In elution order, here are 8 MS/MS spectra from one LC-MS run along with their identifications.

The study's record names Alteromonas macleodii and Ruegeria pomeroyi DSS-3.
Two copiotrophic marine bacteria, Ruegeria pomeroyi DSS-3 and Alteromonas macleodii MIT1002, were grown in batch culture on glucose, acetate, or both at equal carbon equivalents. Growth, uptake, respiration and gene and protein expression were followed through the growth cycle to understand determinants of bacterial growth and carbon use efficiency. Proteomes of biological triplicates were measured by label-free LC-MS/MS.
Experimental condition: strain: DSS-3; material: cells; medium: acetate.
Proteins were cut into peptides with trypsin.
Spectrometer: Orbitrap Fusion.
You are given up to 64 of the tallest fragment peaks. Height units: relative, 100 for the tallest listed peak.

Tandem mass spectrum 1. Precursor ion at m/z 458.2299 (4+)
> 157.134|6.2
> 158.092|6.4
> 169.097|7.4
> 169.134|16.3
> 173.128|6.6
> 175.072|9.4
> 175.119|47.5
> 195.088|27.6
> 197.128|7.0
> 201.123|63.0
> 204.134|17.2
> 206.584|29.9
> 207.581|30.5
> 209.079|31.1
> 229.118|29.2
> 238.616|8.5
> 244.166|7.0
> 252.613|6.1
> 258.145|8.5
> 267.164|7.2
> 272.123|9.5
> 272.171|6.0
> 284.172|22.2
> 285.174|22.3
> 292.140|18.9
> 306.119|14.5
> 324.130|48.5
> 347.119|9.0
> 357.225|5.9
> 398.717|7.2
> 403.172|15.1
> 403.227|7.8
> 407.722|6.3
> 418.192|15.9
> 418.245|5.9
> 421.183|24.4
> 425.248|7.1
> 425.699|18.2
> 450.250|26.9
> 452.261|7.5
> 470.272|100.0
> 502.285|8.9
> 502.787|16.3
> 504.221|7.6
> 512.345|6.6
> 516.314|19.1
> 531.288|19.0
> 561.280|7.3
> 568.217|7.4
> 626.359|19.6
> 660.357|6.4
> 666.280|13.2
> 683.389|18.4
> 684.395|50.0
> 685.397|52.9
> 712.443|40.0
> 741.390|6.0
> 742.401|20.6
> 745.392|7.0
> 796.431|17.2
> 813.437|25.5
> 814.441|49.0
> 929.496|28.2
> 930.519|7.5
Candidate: HGEPM[Oxidation]QEPGHPVLAQGK with an M+2 precursor
Assignment confidence: 90%
Mods: oxidation on M5
Fragment matches: b2 = 195.088; y2 = 204.134; b3-H2O = 306.119; b3 = 324.130; b4-H2O = 403.172; y4 = 403.227; b4 = 421.183; y8^2 = 425.248; y10^2 = 502.285; y10^2 iso1 = 502.787; b5-CH4SO = 504.221; y5 = 516.314; b5 = 568.217; y7 = 712.443

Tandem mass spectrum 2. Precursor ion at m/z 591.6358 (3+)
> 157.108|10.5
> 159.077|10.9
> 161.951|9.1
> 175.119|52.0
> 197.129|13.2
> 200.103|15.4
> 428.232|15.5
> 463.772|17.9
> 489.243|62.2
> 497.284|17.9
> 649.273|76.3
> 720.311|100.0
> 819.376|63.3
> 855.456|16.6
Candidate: KEKPSEGVVVAC[Carbamidomethyl]GEGAR
Assignment confidence: 90%
Mods: carbamidomethylation on C12
Fragment matches: y1-H2O = 157.108; y1 = 175.119; b8^2 = 428.232; y5 = 489.243; y6 = 649.273; y7 = 720.311; y8 = 819.376; b8 = 855.456

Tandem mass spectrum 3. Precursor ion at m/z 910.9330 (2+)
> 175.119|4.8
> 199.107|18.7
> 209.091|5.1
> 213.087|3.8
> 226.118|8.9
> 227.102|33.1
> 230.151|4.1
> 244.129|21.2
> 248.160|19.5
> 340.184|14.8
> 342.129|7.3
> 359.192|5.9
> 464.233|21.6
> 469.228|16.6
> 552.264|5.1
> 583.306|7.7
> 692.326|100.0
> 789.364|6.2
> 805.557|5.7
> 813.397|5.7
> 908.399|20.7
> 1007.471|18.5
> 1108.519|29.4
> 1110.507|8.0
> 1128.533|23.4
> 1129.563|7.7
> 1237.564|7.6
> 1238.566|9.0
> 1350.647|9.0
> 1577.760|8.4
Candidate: KDPELETVTDPMSETK with an M+1 precursor
Assignment confidence: 99%
Mods: none
Fragment matches: internal-DP = 213.087; b2-H2O = 226.118; b2-NH3 = 227.102; y2-H2O = 230.151; b2 = 244.129; y2 = 248.160; internal-PEL = 340.184; internal-DPE = 342.129; y3-H2O = 359.192; y4 = 464.233; internal-PELE = 469.228; b5 = 583.306; y6 = 692.326; b7 = 813.397; y8 = 908.399; y9 = 1007.471; y10 = 1108.519; b10 = 1128.533; y11 = 1237.564; y11 iso1 = 1238.566; y12 = 1350.647

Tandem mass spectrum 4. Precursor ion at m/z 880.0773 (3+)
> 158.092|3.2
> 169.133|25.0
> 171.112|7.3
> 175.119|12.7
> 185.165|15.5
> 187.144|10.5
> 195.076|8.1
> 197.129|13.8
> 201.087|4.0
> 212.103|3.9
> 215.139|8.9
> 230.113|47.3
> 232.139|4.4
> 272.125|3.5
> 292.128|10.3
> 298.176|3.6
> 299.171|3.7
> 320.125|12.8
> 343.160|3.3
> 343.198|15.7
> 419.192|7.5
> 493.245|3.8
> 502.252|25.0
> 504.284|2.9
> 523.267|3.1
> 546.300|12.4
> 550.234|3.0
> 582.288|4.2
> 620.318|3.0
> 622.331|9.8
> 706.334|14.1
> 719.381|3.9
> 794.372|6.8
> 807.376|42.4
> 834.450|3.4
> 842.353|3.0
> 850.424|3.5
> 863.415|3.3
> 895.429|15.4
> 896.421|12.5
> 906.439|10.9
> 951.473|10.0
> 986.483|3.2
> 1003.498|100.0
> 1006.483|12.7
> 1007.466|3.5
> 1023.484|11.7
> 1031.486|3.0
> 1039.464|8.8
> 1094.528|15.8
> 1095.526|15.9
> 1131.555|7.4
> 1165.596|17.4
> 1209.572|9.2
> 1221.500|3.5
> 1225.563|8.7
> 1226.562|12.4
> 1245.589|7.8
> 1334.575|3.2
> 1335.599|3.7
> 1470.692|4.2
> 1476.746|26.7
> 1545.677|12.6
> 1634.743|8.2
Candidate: TQLYTWHTMTENGAPVTC[Carbamidomethyl]SNGLR with an M+1 precursor
Assignment confidence: 98%
Mods: carbamidomethylation on C18
Fragment matches: y1-NH3 = 158.092; internal-PV-CO = 169.133; internal-GL = 171.112; y1 = 175.119; internal-PV = 197.129; b2-H2O = 212.103; b2 = 230.113; internal-PVT = 298.176; b3 = 343.198; y9-H2O^2 = 493.245; y9^2 = 502.252; y5 = 546.300; y6 = 706.334; y7 = 807.376; y8 = 906.439; y9-NH3 = 986.483; y9 = 1003.498; b8 = 1031.486; y11 = 1131.555; y12 = 1245.589; b13-H2O = 1545.677; b14 = 1634.743

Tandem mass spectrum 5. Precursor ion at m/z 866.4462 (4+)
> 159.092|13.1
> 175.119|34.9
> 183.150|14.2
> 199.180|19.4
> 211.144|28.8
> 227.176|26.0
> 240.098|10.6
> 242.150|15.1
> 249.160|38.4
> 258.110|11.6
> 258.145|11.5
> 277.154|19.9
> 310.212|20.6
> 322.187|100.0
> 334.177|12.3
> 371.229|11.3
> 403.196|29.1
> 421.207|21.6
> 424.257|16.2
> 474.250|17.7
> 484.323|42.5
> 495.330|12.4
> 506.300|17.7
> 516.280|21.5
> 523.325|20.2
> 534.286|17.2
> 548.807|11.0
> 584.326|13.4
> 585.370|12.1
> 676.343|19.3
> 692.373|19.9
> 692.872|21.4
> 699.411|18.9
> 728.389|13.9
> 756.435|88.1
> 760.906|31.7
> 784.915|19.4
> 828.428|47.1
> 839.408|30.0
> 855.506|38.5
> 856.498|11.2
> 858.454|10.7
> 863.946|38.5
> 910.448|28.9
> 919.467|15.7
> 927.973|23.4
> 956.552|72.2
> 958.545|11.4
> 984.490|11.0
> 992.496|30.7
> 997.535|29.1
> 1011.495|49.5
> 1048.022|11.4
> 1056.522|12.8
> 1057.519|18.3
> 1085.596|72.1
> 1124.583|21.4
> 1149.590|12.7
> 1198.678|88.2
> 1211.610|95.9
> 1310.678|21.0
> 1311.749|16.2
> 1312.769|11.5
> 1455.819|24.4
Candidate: LLVGGTQAGAEVAALQEQASNAPVTVEPARPDFR
Assignment confidence: 90%
Mods: none
Fragment matches: y1 = 175.119; a2 = 199.180; b2 = 227.176; internal-GAE-H2O = 240.098; internal-VAA = 242.150; internal-GAE = 258.110; y2 = 322.187; b6-H2O = 523.325; y12^2 = 692.373; y12^2 iso1 = 692.872; y14^2 = 784.915; y15^2 = 828.428; y7 = 858.454; y16^2 = 863.946; y17-NH3^2 = 919.467; y17^2 = 927.973; y18^2 = 992.496; b11 = 997.535; y19-NH3^2 = 1048.022; y19^2 = 1056.522

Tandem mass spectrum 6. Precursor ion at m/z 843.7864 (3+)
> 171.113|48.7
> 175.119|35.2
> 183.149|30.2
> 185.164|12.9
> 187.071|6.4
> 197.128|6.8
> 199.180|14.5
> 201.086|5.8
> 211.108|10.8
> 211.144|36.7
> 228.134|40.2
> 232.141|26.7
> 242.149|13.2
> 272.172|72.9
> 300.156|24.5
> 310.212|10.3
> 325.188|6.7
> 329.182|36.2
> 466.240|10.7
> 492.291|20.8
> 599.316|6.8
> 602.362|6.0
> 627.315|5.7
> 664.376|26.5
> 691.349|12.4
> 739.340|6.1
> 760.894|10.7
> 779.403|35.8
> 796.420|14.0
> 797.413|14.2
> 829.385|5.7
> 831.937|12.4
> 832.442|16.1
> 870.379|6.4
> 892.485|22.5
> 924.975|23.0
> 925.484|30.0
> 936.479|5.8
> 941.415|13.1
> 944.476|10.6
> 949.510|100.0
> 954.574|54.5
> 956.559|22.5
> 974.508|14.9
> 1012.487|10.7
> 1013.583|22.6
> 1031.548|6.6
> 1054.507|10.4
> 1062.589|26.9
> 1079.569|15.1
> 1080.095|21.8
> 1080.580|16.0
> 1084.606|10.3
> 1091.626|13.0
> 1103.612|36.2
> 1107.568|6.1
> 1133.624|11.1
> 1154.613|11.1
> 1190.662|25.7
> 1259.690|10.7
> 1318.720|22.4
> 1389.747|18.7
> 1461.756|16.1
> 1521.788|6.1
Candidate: GLEAPLVWAAGEGWHPGVVGIVASR with an M+1 precursor
Assignment confidence: 99%
Mods: none
Fragment matches: b2 = 171.113; y1 = 175.119; b3 = 300.156; internal-PLV = 310.212; y6 = 602.362; y15^2 = 760.894; y16^2 = 796.420; y17^2 = 831.937; y17^2 iso1 = 832.442; y18^2 = 924.975; y18^2 iso1 = 925.484; y10 = 954.574; y19^2 = 974.508; y21^2 = 1079.569; y11 = 1091.626; y12-H2O = 1259.690

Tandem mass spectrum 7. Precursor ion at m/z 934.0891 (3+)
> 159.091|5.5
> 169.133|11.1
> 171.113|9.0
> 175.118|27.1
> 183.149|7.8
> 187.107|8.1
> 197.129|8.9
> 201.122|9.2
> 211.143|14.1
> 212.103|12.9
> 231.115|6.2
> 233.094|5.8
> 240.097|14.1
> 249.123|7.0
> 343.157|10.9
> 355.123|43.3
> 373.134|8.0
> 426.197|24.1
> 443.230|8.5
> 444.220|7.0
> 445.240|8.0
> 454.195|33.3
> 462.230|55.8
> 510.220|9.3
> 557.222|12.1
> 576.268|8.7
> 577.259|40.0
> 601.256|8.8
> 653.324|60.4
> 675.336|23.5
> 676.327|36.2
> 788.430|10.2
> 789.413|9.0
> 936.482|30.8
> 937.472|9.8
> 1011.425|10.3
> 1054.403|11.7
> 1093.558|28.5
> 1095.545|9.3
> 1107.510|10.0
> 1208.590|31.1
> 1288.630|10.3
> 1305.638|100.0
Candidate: EQDVFMGDMPLMTPNGTFIVN[Deamidated]GTER
Assignment confidence: 90%
Mods: deamidation on N21
Fragment matches: y1 = 175.118; internal-PL-CO = 183.149; internal-PL = 211.143; internal-PN = 212.103; internal-MT = 233.094; b2-H2O = 240.097; internal-TF = 249.123; b3-H2O = 355.123; b3 = 373.134; internal-PLMT = 443.230; y4-H2O = 444.220; b4-H2O = 454.195; y4 = 462.230; y5 = 577.259; b5-H2O = 601.256; y12^2 = 653.324; y6 = 676.327; y7 = 789.413; y8 = 936.482; y11 = 1208.590; y12-NH3 = 1288.630; y12 = 1305.638

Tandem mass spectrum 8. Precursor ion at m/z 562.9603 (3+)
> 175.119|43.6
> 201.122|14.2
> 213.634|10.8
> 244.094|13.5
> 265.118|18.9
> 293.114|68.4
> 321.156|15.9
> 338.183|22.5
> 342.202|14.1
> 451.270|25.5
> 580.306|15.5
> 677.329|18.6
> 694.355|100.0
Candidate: YEMLLDLLNELYR with an M+2 precursor
Assignment confidence: 99%
Mods: none
Fragment matches: y1 = 175.119; internal-NE = 244.094; a2 = 265.118; b2 = 293.114; y2-NH3 = 321.156; y2 = 338.183; internal-LLD = 342.202; y3 = 451.270; y4 = 580.306; y5-NH3 = 677.329; y5 = 694.355